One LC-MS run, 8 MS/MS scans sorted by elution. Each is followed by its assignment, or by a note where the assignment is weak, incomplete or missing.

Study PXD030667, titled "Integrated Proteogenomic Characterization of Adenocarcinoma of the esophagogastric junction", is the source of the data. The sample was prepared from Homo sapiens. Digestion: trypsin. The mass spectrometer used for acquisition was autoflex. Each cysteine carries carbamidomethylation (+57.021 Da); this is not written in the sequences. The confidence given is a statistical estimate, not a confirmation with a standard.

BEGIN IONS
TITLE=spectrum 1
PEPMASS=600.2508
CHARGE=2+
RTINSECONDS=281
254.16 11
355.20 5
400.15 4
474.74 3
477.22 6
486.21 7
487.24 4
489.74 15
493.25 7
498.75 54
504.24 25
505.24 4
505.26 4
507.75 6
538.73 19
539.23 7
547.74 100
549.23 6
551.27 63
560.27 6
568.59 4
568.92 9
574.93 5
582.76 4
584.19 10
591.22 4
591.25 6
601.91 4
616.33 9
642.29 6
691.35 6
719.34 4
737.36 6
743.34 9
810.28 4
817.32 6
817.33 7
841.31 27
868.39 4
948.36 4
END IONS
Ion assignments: 616.33 (y5); 477.22 (y7^2+); 584.19 (b4); 810.28 (b6); 486.21 (b4-98); 551.27 (precursor-98^2+); 591.25 (precursor-18^2+); 355.20 (PEK internal)
Best match: MDRT(+79.97)PEKDK, probability 0.30; anything else, probability 0.70

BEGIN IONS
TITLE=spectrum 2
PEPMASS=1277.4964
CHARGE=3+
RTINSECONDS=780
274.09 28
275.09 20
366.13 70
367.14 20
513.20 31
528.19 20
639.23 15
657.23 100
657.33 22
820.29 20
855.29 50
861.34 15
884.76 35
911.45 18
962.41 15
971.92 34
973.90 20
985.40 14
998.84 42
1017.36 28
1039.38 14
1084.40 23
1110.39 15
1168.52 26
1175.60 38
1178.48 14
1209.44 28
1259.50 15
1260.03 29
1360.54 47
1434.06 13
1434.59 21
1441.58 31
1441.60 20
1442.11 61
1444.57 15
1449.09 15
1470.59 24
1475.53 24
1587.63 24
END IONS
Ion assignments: -
Best match: unassigned

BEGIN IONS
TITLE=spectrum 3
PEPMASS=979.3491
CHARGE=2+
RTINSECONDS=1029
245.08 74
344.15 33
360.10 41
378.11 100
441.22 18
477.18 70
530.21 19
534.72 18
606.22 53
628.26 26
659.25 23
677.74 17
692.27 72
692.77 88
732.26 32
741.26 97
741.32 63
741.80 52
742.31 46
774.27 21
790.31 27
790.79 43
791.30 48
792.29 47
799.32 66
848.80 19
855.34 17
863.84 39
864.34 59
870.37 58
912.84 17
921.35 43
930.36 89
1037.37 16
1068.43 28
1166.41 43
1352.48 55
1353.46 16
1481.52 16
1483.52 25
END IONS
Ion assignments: -
Best match: unknown

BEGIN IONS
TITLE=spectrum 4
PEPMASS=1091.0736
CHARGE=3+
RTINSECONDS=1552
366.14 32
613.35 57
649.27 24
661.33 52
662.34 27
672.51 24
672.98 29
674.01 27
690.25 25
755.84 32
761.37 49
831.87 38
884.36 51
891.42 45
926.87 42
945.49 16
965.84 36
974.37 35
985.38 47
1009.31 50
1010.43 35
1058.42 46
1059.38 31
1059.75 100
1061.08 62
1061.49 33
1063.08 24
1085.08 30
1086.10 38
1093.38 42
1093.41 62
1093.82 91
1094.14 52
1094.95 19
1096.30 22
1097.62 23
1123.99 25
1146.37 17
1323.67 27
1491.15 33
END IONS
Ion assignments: 1010.43 (y8); 884.36 (y15^2+); 985.38 (y17^2+); 1058.42 (precursor-98^3+); 1085.08 (precursor-18^3+)
Best match: GTDTES(+79.97)SGEDKDSDSMEDTGHYSINDENR, probability 0.15; GTDTESS(+79.97)GEDKDSDSMEDTGHYSINDENR, probability 0.10; GTDT(+79.97)ESSGEDKDSDSMEDTGHYSINDENR, probability 0.05; anything else, probability 0.70

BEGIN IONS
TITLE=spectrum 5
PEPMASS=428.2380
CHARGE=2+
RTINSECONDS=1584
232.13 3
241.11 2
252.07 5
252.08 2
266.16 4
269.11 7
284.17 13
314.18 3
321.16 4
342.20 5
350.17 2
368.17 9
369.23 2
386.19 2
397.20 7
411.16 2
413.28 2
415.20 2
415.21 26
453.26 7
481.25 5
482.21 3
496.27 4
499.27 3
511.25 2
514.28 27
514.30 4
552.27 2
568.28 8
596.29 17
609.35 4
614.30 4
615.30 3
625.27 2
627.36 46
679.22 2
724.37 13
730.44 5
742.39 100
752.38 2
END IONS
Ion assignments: 284.17 (y2); 415.21 (y3); 514.28 (y4); 627.36 (y5); 314.18 (y5^2+); 742.39 (y6); 342.20 (b3); 496.27 (y4-18); 724.37 (y6-18); 241.11 (MH-28 internal); 269.11 (MH internal); 368.17 (VMH internal)
Best match: LDIVMHK, probability 0.95
Share of listed intensity explained: 70%; Bonds covered: 5 of 6; From protein: Olfactomedin-4 (OLFM4, Q6UX06); Residues: 467-473

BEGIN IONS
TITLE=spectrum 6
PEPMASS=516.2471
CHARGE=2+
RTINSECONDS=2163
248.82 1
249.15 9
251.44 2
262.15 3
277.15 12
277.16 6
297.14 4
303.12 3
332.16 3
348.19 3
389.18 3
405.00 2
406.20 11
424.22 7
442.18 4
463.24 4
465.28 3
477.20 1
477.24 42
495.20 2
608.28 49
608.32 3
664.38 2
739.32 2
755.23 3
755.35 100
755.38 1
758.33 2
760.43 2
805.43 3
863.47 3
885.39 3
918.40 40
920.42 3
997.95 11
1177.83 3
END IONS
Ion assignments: 262.15 (y2); 406.20 (y4); 477.24 (y5); 608.28 (y6); 755.35 (y7); 918.40 (y8); 277.15 (b2); 424.22 (b3); 389.18 (y4-17); 249.15 (a2)
Best match: IYFMAGSSR, probability 0.95
Share of listed intensity explained: 78%; Bonds covered: 6 of 8; From protein: Endoplasmin (HSP90B1, P14625); Residues: 538-546

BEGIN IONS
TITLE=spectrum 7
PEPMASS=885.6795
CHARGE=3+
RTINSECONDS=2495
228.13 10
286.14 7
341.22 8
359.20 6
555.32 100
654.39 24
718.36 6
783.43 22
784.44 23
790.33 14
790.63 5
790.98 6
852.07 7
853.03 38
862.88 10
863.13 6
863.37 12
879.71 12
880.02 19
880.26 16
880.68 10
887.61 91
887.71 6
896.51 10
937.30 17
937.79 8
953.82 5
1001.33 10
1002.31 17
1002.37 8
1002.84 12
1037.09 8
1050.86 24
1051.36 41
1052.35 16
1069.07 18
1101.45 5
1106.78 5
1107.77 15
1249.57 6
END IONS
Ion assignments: -
Best match: unassigned

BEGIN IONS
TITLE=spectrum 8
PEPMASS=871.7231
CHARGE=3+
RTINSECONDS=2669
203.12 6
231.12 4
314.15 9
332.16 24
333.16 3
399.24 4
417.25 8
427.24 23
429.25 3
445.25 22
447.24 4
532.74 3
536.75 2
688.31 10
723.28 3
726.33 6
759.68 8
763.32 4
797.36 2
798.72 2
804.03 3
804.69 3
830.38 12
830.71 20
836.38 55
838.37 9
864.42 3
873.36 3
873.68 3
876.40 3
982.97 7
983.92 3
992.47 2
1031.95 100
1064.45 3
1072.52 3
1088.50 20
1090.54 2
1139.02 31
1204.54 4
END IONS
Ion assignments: -
Best match: no peptide assigned